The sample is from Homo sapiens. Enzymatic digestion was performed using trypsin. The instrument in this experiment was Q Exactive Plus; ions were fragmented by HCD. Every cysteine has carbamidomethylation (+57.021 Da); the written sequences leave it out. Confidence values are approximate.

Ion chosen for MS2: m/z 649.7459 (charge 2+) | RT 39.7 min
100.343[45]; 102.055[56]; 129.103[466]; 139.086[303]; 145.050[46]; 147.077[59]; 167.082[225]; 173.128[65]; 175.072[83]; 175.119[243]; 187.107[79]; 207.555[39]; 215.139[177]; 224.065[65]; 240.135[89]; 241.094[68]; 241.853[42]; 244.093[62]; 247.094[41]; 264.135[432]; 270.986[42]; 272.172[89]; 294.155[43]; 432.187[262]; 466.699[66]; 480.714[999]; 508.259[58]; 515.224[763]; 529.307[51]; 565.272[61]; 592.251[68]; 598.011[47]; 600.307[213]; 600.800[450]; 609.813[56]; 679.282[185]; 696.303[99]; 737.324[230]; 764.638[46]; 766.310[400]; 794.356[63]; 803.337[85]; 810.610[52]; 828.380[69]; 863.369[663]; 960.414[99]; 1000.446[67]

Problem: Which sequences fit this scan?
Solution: GNS[Phospho]PPSSGEACR [confident, 99%]

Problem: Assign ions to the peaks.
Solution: E immonium (102.055) | SS-CO internal (147.077) | SS internal (175.072) | y1 (175.119) | b3-H3PO4 (241.094) | y8 2+ (432.187) | y9 2+ (480.714) | y10-H3PO4 2+ (515.224) | y5 (592.251) | y6 (679.282) | y7 (766.310) | y8 (863.369) | y9 (960.414)

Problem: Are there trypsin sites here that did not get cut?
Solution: No missed cleavages.

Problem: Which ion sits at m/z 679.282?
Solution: You are looking at y6 at m/z 679.282, which corresponds to the last 6 residues (SGEACR), charge 1+.